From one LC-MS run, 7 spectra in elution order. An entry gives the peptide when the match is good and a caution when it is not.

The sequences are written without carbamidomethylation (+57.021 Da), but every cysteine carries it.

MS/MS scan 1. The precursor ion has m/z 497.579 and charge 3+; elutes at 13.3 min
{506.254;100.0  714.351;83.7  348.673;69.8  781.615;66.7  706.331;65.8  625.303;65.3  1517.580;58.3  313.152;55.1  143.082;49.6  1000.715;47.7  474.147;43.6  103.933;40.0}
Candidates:
  RQQETAAAETETR | 85%
Bonds covered: 3 of 12; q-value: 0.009; Residues the ladder does not order: R1-A6, A8-E9, T10-R13
Peak identities:
  143.08 int(AA)
  313.15 b5-H2O++
  348.67 b6-H2O++
  506.25 y4
  625.30 b5-H2O
  706.33 y6
  714.35 b6

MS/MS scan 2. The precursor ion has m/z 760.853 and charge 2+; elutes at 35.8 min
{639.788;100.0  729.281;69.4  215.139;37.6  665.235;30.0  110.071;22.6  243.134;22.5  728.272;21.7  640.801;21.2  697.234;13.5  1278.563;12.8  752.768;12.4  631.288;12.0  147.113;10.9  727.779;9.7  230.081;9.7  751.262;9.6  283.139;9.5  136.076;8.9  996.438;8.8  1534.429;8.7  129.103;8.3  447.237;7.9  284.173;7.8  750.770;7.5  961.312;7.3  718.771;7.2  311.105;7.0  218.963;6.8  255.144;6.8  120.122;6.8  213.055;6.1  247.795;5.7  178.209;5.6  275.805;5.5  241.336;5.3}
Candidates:
  LEPGQQEEYYHK | 90%
Bonds covered: 5 of 11; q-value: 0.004; Residues the ladder does not order: L1-E2, P3-Q5, Q6-Y9
Peak identities:
  110.07 imm. H
  129.10 y1-H2O
  136.08 imm. Y
  147.11 y1
  215.14 a2
  243.13 b2
  283.14 int(PGQ)
  284.17 y2
  447.24 y3
  631.29 y10-NH3++
  639.79 y10++
  996.44 y7
  1278.56 y10

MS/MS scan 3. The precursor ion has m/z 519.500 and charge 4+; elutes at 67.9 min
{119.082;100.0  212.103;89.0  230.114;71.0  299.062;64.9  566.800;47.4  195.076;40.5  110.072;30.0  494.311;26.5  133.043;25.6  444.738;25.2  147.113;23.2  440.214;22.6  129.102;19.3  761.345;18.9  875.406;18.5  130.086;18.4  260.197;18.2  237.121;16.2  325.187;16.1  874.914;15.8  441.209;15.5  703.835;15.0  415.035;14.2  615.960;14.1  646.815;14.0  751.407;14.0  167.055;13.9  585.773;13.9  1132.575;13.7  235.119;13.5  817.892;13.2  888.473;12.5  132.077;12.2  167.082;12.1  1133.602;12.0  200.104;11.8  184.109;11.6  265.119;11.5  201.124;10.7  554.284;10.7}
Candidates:
  TQPNLDNCPFHEQPHLK | 99%
Bonds covered: 12 of 16; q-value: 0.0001; Residues the ladder does not order: T1-Q2, P9-F10, E12-Q13, P14-H15
Peak identities:
  110.07 imm. H
  129.10 y1-H2O
  130.09 y1-NH3
  133.04 imm. C(cam)
  147.11 y1
  212.10 b2-H2O
  230.11 b2
  235.12 int(PH)
  260.20 y2
  325.19 int(PNL)
  440.21 int(PNLD)
  441.21 b4
  444.74 y7++
  494.31 y4
  566.80 y9++
  615.96 y15+++
  646.82 y10++
  703.84 y11++
  751.41 y6
  761.35 y12++
  817.89 y13++
  874.91 y14++
  888.47 y7
  1132.58 y9

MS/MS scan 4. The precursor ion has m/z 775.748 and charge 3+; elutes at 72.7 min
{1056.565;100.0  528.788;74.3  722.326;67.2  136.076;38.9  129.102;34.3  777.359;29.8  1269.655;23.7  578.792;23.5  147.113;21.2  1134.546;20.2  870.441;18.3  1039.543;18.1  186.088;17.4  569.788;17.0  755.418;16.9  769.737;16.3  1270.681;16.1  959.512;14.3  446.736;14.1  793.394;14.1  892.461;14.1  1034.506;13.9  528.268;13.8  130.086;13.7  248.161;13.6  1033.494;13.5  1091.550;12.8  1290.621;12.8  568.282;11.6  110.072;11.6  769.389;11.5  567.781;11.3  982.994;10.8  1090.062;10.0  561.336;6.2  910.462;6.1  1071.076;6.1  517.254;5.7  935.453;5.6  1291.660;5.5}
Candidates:
  GQPREPQVYTLPPSREELTK | 99%
Bonds covered: 11 of 19; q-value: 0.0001; Residues the ladder does not order: G1-Q2, P3-E5, P6-Q7, P13-E17
Peak identities:
  129.10 y1-H2O
  130.09 y1-NH3
  136.08 imm. Y
  147.11 y1
  186.09 b2
  248.16 y2
  446.74 b8++
  528.27 b9++
  528.79 y9++
  568.28 b5
  569.79 b10-H2O++
  578.79 b10++
  769.74 precursor-H2O+++
  793.39 b7
  892.46 b8
  959.51 y8
  982.99 b17++
  1039.54 b18++
  1056.57 y9
  1090.06 b19++
  1269.66 b11

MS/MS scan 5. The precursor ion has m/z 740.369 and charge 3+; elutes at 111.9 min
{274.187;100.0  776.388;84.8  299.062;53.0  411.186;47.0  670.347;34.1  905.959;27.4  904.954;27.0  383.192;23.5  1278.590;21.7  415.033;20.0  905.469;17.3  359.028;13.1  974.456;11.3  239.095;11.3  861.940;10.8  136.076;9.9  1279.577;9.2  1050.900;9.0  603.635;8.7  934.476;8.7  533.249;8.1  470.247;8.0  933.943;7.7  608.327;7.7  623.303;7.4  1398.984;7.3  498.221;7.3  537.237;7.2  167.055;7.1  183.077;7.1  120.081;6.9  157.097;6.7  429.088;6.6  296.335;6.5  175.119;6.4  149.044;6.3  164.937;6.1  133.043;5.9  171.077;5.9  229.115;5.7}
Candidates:
  [Gln->pyro-Glu]-QAEVSGIPDHLTSCVRPDVR | 90%
Bonds covered: 7 of 19; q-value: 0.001; Residues the ladder does not order: Q1-A2, E3-V4, G6-I7, P8-D9, H10-D18
Peak identities:
  133.04 imm. C(cam)
  175.12 y1
  183.08 b2
  274.19 y2
  383.19 a4
  411.19 b4
  498.22 b5
  537.24 b6-H2O
  670.35 y11++
  776.39 y13++
  904.95 y16++

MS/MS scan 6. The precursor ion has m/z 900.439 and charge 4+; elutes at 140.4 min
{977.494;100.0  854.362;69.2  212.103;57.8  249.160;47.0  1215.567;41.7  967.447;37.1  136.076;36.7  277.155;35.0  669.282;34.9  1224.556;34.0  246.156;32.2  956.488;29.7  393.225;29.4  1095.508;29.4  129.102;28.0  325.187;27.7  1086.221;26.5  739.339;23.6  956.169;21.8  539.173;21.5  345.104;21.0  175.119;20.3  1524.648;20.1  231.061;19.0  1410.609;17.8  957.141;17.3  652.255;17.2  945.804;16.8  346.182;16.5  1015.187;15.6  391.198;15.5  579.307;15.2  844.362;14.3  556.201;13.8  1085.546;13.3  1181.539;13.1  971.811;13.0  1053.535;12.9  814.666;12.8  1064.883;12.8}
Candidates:
  DDNPNLPPLVRPEVDVM[Oxidation]CTAFHDNEATFLKK | 60%
Peak identities:
  129.10 y1-H2O
  231.06 b2
  325.19 int(PNL)
  345.10 b3
  539.17 b5-NH3
  556.20 b5
  652.26 b6-NH3
  669.28 b6
  977.49 y25+++
  1015.19 y26+++
  1085.55 y28+++

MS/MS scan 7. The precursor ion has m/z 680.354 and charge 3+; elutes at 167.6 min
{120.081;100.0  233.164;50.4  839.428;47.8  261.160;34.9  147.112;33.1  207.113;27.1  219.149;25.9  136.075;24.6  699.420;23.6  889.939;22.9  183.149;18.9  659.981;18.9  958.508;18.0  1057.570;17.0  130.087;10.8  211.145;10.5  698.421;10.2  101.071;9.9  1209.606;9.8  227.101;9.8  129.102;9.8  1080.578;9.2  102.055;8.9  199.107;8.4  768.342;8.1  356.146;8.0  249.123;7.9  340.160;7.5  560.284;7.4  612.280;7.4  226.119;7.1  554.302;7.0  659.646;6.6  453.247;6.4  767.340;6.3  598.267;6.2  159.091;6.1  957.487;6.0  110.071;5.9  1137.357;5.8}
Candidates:
  IFTPEELEAEIGRYPFK | 90%
Bonds covered: 6 of 16; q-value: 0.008; Residues the ladder does not order: I1-F2, P4-L7, A9-R13, Y14-F16
Peak identities:
  102.06 imm. E
  120.08 imm. F
  129.10 y1-H2O
  130.09 y1-NH3
  136.08 imm. Y
  147.11 y1
  199.11 int(TP)
  227.10 int(PE)
  233.16 a2
  249.12 int(FT)
  261.16 b2
  356.15 int(PEE)
  554.30 y4
  598.27 int(PEELE)
  839.43 y14++
  889.94 y15++
  1080.58 y9
  1209.61 y10

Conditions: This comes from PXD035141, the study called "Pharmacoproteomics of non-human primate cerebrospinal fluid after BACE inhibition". The sample analysed here came from Macaca mulatta. CSF (50 µL) digested with LysC and trypsin by FASP, desalted on C18 STAGE tips. 1 µg peptides on EASY-nLC 1000, 50 cm C18 column, 270 min gradient, Q Exactive, top 10 fragmentation, label-free quantification. Digestion protease: trypsin. Acquired on Q Exactive with HCD.